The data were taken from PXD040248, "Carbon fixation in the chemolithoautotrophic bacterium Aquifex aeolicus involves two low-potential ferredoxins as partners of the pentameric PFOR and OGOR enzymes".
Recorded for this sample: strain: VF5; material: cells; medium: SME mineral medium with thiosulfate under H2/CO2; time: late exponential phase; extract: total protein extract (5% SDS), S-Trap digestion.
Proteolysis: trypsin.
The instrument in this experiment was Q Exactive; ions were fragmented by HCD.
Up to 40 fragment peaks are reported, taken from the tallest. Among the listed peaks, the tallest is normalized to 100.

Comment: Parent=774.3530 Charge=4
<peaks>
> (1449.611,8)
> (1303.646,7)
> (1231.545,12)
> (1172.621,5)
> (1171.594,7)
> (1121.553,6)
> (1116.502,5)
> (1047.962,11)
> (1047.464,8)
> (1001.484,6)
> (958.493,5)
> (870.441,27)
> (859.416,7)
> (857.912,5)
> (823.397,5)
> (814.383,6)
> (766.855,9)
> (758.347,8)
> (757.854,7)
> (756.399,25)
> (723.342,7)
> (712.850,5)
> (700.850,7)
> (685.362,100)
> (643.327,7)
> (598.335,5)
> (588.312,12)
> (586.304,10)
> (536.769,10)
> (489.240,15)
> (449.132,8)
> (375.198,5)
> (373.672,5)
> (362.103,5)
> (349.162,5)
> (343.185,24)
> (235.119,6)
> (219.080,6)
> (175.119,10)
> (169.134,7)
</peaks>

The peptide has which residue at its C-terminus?
That is arginine (R).

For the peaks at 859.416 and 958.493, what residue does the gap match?
Here the gap is 99.077, a match for valine (V) with its residue mass of 99.068.

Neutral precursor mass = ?
Result 3093.383 Da; calc: (m/z − 1.00728) × 4.

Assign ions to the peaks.
- y6, 685.362
- y8, 870.441
- y7, 756.399
- y6++, 343.185
- y4, 489.240
- y11, 1231.545
- y5, 588.312
- b19++ isotope, 1047.962
- b10++, 536.769
- b11++, 586.304
- y1, 175.119
- b14++, 766.855
- b19++, 1047.464
- y13, 1449.611
- internal-SMDD, 449.132
- b14-NH3++, 758.347
- b13++, 723.342
- b12++, 643.327
- b11, 1171.594
- b14-H2O++, 757.854
- b7, 859.416
- internal-PH, 235.119
- internal-SM, 219.080
- y9, 1001.484
- b6++, 373.672
- b16-H2O++, 857.912
- b15++, 823.397
- b8, 958.493
- y3, 375.198
- b3, 349.162
- y10, 1116.502
- internal-MDD, 362.103

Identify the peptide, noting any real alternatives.
NPHPHYIVGGVNC[Carbamidomethyl]SISMDDMNAPVNAER, 99%